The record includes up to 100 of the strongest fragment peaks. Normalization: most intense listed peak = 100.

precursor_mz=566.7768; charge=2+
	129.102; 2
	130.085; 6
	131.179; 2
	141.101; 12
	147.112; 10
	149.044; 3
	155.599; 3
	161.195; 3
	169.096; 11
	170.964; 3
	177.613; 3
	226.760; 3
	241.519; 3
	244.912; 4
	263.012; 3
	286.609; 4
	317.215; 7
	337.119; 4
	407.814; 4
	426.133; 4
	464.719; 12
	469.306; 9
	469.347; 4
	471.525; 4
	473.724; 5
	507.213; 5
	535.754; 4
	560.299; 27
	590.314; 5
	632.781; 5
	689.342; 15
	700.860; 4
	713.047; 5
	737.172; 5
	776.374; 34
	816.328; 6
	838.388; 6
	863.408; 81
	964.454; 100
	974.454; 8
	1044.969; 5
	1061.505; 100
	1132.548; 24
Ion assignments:
| m/z | ion |
|---|---|
| 147.112 | y1 |
| 317.215 | y3 |
| 560.299 | y6 |
| 689.342 | y7 |
| 776.374 | y8 |
| 863.408 | y9 |
| 964.454 | y10 |
| 1061.505 | y11 |
| 169.096 | b2 |
| 816.328 | b9 |
| 129.102 | y1-H2O |
| 130.085 | y1-NH3 |
| 473.724 | y10-H2O(2+) |
| 141.101 | a2 |
| 1132.548 | p |
Plausible peptides:
1. APTSSEGADAVK (99%)
Mods: none | Molecular formula: C46H77N13O20 | Theoretical neutral mass: 1131.5408 Da | Precursor error: -1.5 ppm | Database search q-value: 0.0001 | Neutral mass: 1131.539 Da | Residues the ladder does not order: G7-D9, A10-V11

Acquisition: Sample species: Arabidopsis thaliana. Soluble leaf proteins immunoprecipitated with anti-YFP µMACS beads; TCA precipitation, microwave trypsin digestion, optional Phoenix cleanup; nanoAcquity C18 90-min gradient, Q Exactive DDA top12 HCD; MaxQuant. Experimental condition: strain: Col-0; extract: anti-YFP co-immunoprecipitate. Digestion of the proteins employed trypsin. Instrument: Q Exactive. The software merged each recognised isotope cluster into one peak at charge 1.